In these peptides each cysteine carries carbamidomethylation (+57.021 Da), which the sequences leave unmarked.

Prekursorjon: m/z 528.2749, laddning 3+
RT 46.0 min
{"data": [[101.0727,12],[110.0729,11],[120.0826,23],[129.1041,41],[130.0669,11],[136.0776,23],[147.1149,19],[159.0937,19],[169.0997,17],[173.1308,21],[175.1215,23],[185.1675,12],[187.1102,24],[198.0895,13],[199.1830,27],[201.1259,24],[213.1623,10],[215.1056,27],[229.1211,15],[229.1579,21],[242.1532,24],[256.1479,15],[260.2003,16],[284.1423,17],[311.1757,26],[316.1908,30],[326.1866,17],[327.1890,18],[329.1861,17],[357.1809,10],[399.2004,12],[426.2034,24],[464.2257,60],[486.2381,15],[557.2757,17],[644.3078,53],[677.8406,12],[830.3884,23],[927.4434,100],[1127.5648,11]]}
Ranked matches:
- VDLQSIPWSASHDK (prob. 0.99)
Mods: none
Formula: C70H107N19O23
Calculated monoisotopic mass: 1581.7787 Da
Error: +15.2 ppm
Share of listed intensity explained: 67%
Bonds covered: 9 of 13
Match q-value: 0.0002
Fragment matches: 101.07 = imm. Q, 110.07 = imm. H, 129.10 = y1-18, 147.11 = y1, 159.09 = imm. W, 173.13 = internal SI-28, 187.11 = a2, 201.13 = internal SI, 215.11 = b2, 229.12 = internal DL, 242.15 = internal LQ, 256.15 = internal PW-28, 284.14 = internal PW, 311.18 = internal LQS-18, 329.19 = internal LQS, 357.18 = internal DLQ, 399.20 = y3, 464.23 = y8^2, 486.24 = y4, 557.28 = y5, 644.31 = y6, 830.39 = y7, 927.44 = y8, 1127.56 = y10

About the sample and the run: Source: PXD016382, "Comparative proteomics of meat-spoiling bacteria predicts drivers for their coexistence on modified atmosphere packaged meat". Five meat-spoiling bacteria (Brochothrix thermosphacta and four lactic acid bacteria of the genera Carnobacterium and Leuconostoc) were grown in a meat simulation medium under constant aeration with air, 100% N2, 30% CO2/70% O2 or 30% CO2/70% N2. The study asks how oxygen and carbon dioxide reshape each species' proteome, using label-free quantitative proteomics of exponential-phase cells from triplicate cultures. Conditions of this sample: material: bacterial cells; medium: meat simulation medium; time: exponential growth phase. Proteins were proteolysed with trypsin. MS instrument: Q Exactive HF-X | fragmentation: HCD.